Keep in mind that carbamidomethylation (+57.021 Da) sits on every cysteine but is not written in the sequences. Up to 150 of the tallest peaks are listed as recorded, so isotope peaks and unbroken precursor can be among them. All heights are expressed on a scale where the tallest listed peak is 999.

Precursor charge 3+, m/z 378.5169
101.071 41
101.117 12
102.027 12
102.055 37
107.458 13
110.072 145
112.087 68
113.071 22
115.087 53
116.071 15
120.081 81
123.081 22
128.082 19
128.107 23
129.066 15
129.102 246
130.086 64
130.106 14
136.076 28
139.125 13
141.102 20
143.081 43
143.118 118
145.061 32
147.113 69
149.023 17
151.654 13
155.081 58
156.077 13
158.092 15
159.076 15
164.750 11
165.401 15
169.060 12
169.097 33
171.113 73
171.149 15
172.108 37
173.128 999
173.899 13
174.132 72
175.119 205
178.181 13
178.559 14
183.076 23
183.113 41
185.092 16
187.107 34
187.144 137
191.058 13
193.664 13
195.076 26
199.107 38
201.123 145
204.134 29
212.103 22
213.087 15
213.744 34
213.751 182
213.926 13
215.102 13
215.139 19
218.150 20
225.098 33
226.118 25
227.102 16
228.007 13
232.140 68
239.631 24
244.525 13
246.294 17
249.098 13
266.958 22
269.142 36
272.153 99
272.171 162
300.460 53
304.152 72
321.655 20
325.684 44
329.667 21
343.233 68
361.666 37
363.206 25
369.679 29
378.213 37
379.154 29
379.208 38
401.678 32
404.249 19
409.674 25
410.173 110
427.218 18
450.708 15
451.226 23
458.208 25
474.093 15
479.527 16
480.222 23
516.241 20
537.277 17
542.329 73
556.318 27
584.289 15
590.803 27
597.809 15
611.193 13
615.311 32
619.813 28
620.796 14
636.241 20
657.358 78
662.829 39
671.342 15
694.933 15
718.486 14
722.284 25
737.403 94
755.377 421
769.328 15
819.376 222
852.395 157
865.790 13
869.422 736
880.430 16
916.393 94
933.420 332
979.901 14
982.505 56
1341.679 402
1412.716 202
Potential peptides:
  SLNPDEM[+15.9949]RR [firm, 99%]
Mods: oxidation on M7; Formula: C44H76N16O17S; Monoisotopic mass: 1132.5295 Da; Organism: Homo sapiens; Neutral mass: 1132.529 Da; Order not shown by the fragments: S1-L2, M7-R8
Interpreted peaks: 102.055 [imm. E] | 112.087 [imm. R-NH3] | 158.092 [y1-NH3] | 173.128 [a2] | 174.132 [a2 M+1] | 175.119 [y1] | 183.113 [b2-H2O] | 201.123 [b2] | 239.631 [y3++] | 272.153 [y4-CH4SO++] | 304.152 [y4++] | 329.667 [y5-CH4SO++] | 361.666 [y5++] | 401.678 [y6-NH3++] | 458.208 [y7-H2O++] | 755.377 [y6-CH4SO] | 819.376 [y6] | 869.422 [y7-CH4SO] | 916.393 [y7-NH3] | 933.420 [y7] | 982.505 [y8-CH4SO]

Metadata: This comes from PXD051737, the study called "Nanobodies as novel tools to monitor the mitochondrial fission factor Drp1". The biological source of the sample is Homo sapiens. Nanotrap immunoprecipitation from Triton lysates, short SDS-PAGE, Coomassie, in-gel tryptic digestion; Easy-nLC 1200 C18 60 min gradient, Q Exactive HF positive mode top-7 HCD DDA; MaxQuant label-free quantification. Conditions of this sample: strain: U2OS; material: cell lysate pull-down (bound fraction); extract: nanotrap immunoprecipitation. The proteins underwent trypsin digestion. Source instrument: Q Exactive HF. Processing: isotope clusters collapsed and converted to charge 1; other peaks left as measured.